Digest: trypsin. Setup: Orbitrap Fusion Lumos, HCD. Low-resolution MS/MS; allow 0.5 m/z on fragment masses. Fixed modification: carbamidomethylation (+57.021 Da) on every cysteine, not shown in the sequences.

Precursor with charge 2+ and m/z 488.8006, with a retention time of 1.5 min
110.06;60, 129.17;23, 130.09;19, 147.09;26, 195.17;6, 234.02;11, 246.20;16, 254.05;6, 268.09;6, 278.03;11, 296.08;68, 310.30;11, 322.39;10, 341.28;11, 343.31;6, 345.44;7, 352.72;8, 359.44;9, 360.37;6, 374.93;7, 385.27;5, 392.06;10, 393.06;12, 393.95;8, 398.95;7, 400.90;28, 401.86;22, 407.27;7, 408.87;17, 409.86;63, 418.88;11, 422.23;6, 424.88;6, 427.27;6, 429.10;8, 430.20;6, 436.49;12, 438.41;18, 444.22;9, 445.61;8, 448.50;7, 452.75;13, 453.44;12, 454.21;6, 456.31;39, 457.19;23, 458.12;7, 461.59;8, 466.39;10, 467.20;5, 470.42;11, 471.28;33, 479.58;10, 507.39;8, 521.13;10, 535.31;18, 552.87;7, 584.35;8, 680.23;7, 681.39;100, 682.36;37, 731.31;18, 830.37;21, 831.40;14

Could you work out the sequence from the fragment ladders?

Taking the precursor at m/z 488.8006 with its charge of 2+, we get a neutral mass of 975.587 Da.

The y series goes from the C-terminus, and its starting value is water plus a proton (19.018):
y1 147.09: +128.07 = K/Q
y2 246.20: +99.11 = V
y3 359.44: +113.24 = L/I
y4 456.31: +96.87 = P
y5 584.35: +128.04 = K/Q
y6 681.39: +97.04 = P
The gap from the last y ion to the whole peptide (MH+) is 295.20, which corresponds to a gap, left open

b series, read from the N-terminus, beginning at a proton (1.007):
b ion 296.08: +295.07 = a gap, left open
b ion 393.06: +96.98 = P
b ion 521.13: +128.07 = K/Q
b ion 731.31: +210.18 = a gap, perhaps L/I + P
b ion 830.37: +99.06 = V
Difference between MH+ less water and the last b ion: 128.21 = K/Q

These singly charged ions give only part of the sequence: <gap 295.07>P(K/Q)PLV(K/Q). L = Leu or Ile.

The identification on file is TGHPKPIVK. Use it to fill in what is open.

Gap 295.07 -> TGH (295.128)
Its calculated mass is 975.587 Da, and the precursor gives 975.587.

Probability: 99%
Assignments:
- immonium H, 110.06
- y1-H2O, 129.17
- y1, 147.09
- y2, 246.20
- a3, 268.09
- b3-H2O, 278.03
- b3, 296.08
- y3-H2O or y6++, 341.28
- y3, 359.44
- b4, 393.06
- y7++, 409.86
- y8++, 438.41
- y4, 456.31
- parent-H2O++, 479.58
- b5, 521.13
- y5, 584.35
- y6, 681.39
- y6 iso1, 682.36
- b7, 731.31
- b8, 830.37
- b8 iso1, 831.40